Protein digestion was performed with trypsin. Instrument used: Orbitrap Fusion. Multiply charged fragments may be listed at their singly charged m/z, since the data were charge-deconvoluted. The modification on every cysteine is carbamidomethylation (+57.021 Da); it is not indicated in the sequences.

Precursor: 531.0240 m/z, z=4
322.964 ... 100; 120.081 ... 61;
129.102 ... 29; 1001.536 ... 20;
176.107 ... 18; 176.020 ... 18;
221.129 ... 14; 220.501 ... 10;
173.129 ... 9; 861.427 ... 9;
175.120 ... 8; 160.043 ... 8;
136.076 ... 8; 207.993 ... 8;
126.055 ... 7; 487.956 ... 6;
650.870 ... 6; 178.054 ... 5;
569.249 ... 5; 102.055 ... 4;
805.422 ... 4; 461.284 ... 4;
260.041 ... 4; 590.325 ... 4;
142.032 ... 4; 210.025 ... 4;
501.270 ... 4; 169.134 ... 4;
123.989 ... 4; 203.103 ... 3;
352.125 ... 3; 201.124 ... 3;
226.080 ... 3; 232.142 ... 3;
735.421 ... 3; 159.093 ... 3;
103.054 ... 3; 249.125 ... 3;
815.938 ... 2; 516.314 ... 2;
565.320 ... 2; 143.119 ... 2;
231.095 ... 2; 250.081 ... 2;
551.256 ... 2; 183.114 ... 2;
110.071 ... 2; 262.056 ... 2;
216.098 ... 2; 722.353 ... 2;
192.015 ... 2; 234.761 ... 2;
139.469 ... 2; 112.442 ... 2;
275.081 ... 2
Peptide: FTENCGIGIKPVSQEGTKR - 90%
PTMs: only the fixed ones | Calculated monoisotopic mass: 2120.0684 Da | Mass error: -0.7 ppm | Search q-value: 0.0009 | Neutral mass: 2120.067 Da | Order not fixed by the main ion series: F1-T2, E3-C5, G6-I9, P11-V12, S13-Q14, G16-K18
Identified fragments:
| m/z | ion |
|---|---|
| 175.12 | y1 |
| 461.28 | y4 |
| 590.33 | y5 |
| 805.42 | y7 |
| 1001.54 | y9 |
| 501.27 | y9++ |
| 565.32 | y10++ |
| 735.42 | y14++ |
| 249.13 | b2 |
| 221.13 | a2 |
| 102.06 | imm(E) |
| 120.08 | imm(F) |